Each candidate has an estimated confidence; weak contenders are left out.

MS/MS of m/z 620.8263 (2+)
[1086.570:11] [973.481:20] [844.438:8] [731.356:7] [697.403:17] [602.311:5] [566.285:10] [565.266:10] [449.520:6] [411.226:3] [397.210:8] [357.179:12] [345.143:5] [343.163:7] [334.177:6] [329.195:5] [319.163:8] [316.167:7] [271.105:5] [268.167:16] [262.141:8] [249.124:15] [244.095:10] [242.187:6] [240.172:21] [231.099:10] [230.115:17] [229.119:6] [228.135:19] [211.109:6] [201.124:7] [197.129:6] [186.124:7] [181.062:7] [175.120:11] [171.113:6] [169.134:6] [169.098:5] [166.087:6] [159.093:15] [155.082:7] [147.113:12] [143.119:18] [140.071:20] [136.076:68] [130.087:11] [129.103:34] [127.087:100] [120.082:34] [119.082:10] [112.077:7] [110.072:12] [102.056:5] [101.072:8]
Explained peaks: 175.120 = y1 +R, 329.195 = y3 +PG, 602.311 = y5 +LC(+57.02), 731.356 = y6 +E, 844.438 = y7 +L, 973.481 = y8 +E, 1086.570 = y9 +L, 155.082 = b1 +(+57.02)-P, 268.167 = b2 +L, 397.210 = b3 +E, 357.179 = y6-H2O++, 127.087 = a1, 240.172 = a2, 102.056 = Imm-E
Leading candidate: (+57.02)-PLELELC(+57.02)PGR
Probability correct: 80%
Competing matches: other (20%)

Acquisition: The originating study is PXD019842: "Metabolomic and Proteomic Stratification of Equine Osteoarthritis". The sample analysed here came from Equus caballus. Sample details: material: synovial fluid; extract: ProteoMiner depleted. Proteins were cut into peptides with trypsin. Acquired on Q Exactive.